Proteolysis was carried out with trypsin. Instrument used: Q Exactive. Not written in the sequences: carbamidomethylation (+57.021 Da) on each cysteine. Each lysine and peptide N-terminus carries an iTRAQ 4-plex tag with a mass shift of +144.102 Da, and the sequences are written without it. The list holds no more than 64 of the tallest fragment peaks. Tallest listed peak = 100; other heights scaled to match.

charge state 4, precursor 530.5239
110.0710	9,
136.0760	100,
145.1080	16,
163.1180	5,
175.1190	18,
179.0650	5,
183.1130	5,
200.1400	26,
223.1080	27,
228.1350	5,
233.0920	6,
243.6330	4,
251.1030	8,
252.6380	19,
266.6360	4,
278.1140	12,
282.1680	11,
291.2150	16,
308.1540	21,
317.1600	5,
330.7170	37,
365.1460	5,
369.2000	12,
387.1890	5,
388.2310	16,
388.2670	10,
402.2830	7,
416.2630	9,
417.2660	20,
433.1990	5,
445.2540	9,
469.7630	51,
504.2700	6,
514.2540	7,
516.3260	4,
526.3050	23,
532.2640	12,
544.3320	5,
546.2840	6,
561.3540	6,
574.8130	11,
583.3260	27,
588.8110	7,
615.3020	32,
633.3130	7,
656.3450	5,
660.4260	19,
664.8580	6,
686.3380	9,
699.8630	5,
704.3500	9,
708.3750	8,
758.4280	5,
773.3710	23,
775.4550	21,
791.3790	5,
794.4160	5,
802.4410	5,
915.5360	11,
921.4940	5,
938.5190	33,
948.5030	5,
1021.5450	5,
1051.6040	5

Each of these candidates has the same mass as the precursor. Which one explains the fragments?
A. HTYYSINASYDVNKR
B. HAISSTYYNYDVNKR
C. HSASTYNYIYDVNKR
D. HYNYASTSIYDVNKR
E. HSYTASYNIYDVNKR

Option E, HSYTASYNIYDVNKR. Match counts for b and y ions: 10 for A, 9 for B, 14 for C, 11 for D and 22 for E.

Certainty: high
What each peak is: 175.12 -> y1, 561.35 -> y3, 660.43 -> y4, 330.72 -> y4^2+, 775.46 -> y5, 388.23 -> y5^2+, 938.52 -> y6, 469.76 -> y6^2+, 1051.60 -> y7, 526.31 -> y7^2+, 583.33 -> y8^2+, 664.86 -> y9^2+, 708.38 -> y10^2+, 794.42 -> y12^2+, 282.17 -> b1, 369.20 -> b2, 532.26 -> b3, 266.64 -> b3^2+, 633.31 -> b4, 317.16 -> b4^2+, 704.35 -> b5, 791.38 -> b6, 544.33 -> y3-17, 758.43 -> y5-17, 921.49 -> y6-17, 574.81 -> y8-17^2+, 656.35 -> y9-17^2+, 699.86 -> y10-17^2+, 514.25 -> b3-18, 615.30 -> b4-18, 308.15 -> b4-18^2+, 686.34 -> b5-18, 773.37 -> b6-18, 387.19 -> b6-18^2+, 504.27 -> a3, 200.14 -> int. NI-28, 223.11 -> int. SY-28, 228.14 -> int. NI, 233.09 -> int. SY-18, 251.10 -> int. SY, 278.11 -> int. YN, 365.15 -> int. SYN, 110.07 -> imm H, 136.08 -> imm Y, 145.11 -> tag ion